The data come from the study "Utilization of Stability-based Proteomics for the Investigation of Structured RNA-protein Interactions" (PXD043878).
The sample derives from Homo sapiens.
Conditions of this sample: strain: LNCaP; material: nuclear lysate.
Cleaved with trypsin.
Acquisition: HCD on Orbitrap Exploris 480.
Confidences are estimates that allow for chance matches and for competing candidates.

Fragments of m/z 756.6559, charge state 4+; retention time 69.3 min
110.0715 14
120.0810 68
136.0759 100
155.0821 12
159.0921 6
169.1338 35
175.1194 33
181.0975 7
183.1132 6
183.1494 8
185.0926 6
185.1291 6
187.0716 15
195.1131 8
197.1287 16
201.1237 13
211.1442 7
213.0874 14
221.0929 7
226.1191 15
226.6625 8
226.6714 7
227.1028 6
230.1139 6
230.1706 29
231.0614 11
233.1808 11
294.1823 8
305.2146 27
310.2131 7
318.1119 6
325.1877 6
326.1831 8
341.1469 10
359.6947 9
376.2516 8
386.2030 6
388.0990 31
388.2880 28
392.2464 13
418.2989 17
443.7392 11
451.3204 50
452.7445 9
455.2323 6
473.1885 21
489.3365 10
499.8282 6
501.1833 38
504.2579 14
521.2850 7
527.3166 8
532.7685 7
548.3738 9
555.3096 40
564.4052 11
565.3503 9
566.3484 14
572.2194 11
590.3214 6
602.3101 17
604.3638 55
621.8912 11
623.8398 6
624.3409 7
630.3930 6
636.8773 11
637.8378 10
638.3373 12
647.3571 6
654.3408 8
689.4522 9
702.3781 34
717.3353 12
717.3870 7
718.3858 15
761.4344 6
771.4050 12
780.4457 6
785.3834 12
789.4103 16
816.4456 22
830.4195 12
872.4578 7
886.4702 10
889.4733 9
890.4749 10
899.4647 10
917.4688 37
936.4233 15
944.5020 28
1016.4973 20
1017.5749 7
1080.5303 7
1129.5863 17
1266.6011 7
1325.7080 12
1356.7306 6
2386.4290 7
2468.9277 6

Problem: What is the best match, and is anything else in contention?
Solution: (+304.21)-SYFSQYGEVVDCVIMK(+304.21)DK(+304.21)
Reliability: 0.99

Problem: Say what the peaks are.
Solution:
120.0810: imm(F)
136.0759: imm(Y)
305.2146: tag ion
318.1119: int(VDC)
392.2464: b1
451.3204: y1
499.8282: y3^2
527.3166: a2
555.3096: b2
565.3503: y4^2
566.3484: y2
621.8912: y5^2
702.3781: b3
771.4050: b4-18
780.4457: y8^2
789.4103: b4
889.4733: a5
899.4647: b5-18
917.4688: b5
1080.5303: b6
1266.6011: b8

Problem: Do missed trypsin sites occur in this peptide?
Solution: Missed after K16; count 1.